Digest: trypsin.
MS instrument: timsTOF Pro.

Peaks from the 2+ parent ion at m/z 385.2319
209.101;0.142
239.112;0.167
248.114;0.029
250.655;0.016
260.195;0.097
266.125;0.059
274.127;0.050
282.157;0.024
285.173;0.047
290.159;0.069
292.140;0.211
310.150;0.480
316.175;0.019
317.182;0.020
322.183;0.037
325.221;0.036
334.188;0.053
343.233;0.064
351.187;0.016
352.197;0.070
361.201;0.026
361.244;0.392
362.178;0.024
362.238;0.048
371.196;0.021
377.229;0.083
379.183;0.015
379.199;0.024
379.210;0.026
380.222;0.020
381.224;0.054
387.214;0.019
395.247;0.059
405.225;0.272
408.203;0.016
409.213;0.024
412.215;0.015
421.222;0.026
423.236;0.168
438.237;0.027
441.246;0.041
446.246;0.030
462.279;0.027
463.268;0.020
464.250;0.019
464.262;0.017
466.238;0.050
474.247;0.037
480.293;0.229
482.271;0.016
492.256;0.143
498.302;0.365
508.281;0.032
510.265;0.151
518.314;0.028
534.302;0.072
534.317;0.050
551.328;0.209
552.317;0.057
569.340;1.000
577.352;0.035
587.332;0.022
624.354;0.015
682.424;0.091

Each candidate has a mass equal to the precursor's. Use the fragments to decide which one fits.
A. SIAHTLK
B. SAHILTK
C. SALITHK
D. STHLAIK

Candidate A.

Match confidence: 99%
Interpreted peaks: [(209.101, "int(AH)"), (239.112, "int(HT)"), (260.195, "y2"), (285.173, "y5++"), (292.140, "int(AHT-H2O)"), (310.150, "int(AHT)"), (334.188, "int(HTL-H2O)"), (343.233, "y3-H2O"), (352.197, "int(HTL)"), (361.244, "y3"), (381.224, "a4"), (409.213, "b4"), (423.236, "int(IAHT)"), (480.293, "y4-H2O"), (482.271, "a5"), (492.256, "b5-H2O"), (498.302, "y4"), (510.265, "b5"), (551.328, "y5-H2O"), (552.317, "y5-NH3"), (569.340, "y5"), (682.424, "y6")]